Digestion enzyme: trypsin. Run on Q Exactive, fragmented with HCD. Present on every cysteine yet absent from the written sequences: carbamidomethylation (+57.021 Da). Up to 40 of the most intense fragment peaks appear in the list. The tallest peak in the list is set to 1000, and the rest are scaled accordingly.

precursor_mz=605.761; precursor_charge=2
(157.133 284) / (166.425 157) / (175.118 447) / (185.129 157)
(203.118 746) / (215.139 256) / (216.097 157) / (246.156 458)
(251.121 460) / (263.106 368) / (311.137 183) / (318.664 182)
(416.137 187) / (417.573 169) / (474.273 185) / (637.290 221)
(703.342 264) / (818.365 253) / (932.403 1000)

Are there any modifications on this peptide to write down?
Modifications to report: none.

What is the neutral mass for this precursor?
The calculation (m/z − 1.00728) × 2 returns 1209.507 Da.

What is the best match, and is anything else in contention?
FMNDNDEVAR [99%]

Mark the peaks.
y1 175.118 | y2 246.156 | a2 251.121 | y4 474.273 | y6 703.342 | y7 818.365 | y8 932.403

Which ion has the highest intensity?
Peak m/z 932.403 -> y8: the last 8 residues (NDNDEVAR), charge 1+.

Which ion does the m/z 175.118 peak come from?
The peak at m/z 175.118 is y1: the last residue (R), charge 1+.

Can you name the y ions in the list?
y1, y2, y4, y6, y7 and y8.